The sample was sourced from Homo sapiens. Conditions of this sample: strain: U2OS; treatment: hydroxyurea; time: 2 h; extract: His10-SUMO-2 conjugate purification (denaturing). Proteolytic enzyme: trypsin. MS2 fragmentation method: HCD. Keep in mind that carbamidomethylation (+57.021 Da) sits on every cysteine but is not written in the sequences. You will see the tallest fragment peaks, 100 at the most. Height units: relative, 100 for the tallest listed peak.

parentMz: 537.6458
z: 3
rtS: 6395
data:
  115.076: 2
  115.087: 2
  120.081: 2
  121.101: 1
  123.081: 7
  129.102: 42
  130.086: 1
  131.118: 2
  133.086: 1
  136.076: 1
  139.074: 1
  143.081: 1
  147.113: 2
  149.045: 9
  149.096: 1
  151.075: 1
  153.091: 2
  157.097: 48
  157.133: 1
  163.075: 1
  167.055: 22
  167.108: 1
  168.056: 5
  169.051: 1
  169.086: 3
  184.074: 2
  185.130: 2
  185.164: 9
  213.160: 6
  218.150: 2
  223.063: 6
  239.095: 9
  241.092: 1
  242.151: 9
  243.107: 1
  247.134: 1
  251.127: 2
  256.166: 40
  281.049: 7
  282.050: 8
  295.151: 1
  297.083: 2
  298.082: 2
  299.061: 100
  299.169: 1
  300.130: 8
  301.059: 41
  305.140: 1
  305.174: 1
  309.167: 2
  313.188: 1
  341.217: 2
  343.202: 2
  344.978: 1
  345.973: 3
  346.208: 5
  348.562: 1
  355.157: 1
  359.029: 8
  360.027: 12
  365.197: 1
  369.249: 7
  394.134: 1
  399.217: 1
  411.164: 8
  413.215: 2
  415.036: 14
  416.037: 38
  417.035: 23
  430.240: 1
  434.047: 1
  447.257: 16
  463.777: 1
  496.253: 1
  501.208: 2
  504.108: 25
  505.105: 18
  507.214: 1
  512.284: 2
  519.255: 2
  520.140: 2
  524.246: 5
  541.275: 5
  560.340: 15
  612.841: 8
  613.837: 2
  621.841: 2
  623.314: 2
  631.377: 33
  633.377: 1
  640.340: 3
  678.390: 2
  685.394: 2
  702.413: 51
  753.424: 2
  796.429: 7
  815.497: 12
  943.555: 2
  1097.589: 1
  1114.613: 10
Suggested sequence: (carb)-IVLQGNQLAALTQAK (prob. 0.99)
PTMs: carbamylation on the N-terminus
Molecular formula: C70H123N21O22
Theoretical neutral mass: 1609.9152 Da
Bond coverage: 13 of 14
Protein: Chromodomain-helicase-DNA-binding protein 8 (CHD8, Q9HCK8)
Protein positions: 314-328
Residues whose order the peaks leave open: G5-N6
Ion assignments:
y7	702.41
b1	157.10
a1	129.10
b2	256.17
y6	631.38
y4	447.26
y5	560.34
y8	815.50
y11	1114.61
int(QGN)	300.13
y12-H2O++	612.84
b7	796.43
b3	369.25
y3	346.21
int(LQGN)	413.22
int(VLQ)	341.22
y2	218.15
y13++	678.39
y1	147.11
y7-NH3	685.39
y12++	621.84
y9	943.56
y11-NH3	1097.59
y1-NH3	130.09
int(LQG)	299.17
int(QLA)	313.19